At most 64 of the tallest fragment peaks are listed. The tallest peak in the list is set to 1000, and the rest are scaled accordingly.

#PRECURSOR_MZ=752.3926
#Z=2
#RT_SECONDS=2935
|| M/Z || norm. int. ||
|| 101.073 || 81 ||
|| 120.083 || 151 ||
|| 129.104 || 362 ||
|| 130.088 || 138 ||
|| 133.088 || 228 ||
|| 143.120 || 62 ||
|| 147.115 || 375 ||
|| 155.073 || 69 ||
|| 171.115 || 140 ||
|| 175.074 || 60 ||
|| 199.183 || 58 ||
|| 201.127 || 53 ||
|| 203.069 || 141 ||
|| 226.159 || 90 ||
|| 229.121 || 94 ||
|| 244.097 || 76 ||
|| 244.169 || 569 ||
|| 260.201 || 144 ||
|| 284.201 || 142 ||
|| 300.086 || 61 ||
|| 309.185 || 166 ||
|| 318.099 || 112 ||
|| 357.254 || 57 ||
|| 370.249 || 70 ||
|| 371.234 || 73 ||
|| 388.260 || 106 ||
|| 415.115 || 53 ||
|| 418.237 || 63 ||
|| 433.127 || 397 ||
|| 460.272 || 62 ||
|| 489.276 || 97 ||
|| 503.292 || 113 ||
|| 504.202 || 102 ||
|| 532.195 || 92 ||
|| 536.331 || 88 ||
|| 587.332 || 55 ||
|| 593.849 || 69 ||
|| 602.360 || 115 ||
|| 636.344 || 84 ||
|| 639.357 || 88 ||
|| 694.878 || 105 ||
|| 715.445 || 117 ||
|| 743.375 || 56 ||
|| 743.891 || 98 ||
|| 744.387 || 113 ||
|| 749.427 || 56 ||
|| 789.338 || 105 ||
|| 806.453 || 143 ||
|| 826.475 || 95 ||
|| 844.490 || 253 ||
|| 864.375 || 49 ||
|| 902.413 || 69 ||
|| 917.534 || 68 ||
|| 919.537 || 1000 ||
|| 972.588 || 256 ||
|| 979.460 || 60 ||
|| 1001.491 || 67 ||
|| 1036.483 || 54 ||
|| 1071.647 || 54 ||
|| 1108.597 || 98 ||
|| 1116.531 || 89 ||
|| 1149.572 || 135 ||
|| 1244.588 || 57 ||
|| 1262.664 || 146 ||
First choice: DSDDVKEIVDQIK
Reliability: 99%
Mods: none
Calculated monoisotopic mass: 1502.7464 Da
Mass error: +16.1 ppm
Intensity explained: 46%
Bond coverage: 12 of 12
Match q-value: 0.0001
Labelled peaks: {"101.073": "Q immonium", "129.104": "y1-H2O", "130.088": "y1-NH3", "147.115": "y1", "175.074": "a2", "203.069": "b2", "260.201": "y2", "300.086": "b3-H2O", "318.099": "b3", "370.249": "y3-H2O", "371.234": "y3-NH3", "388.260": "y3", "415.115": "b4-H2O", "433.127": "b4", "503.292": "y4", "504.202": "a5", "532.195": "b5", "536.331": "y9^2", "593.849": "y10^2", "602.360": "y5", "694.878": "y12^2", "715.445": "y6", "789.338": "b7", "826.475": "y7-H2O", "844.490": "y7", "972.588": "y8", "1001.491": "b9", "1071.647": "y9", "1116.531": "b10", "1244.588": "b11"}

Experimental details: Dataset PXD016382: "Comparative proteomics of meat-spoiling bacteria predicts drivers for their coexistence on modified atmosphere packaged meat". Conditions of this sample: material: bacterial cells; medium: meat simulation medium; time: exponential growth phase. The proteins had been digested by trypsin. Mass spectrometer: Q Exactive HF-X. Fragmentation method: HCD.